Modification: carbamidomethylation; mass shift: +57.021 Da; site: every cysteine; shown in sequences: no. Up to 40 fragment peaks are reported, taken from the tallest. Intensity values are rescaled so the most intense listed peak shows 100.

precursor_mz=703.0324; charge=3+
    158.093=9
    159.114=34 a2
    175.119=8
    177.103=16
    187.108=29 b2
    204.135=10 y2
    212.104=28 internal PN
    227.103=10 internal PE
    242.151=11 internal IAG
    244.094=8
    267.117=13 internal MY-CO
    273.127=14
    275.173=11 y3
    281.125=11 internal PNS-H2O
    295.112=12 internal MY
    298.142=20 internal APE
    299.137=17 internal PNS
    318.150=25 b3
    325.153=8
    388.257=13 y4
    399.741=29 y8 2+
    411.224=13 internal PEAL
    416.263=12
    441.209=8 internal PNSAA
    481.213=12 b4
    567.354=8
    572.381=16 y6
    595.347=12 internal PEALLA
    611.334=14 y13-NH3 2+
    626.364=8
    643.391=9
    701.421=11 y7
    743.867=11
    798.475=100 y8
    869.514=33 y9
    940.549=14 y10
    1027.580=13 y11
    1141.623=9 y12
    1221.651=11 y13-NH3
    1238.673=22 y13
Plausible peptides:
#1 SVMYIAGFPNSAAPEALLAGK	0.99
Modifications: none | Molecular formula: C96H151N23O28S | Precursor error: -3.1 ppm | Share of listed intensity explained: 83% | Bond coverage: 14 of 20 | Precursor neutral mass: 2106.075 Da | Order not shown by the fragments: S1-V2, I5-F8, A16-L17, G20-K21

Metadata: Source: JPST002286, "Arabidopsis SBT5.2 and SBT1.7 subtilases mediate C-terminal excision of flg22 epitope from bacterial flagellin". Sample details: organism: Arabidopsis thaliana; strain: Columbia; material: submerged culture medium; genotype: wild type; medium: B5 liquid medium with 1% sucrose; extract: Lys-C/trypsin digest. Enzymatic digestion was performed using trypsin. Spectra from Q Exactive, fragmentation method HCD.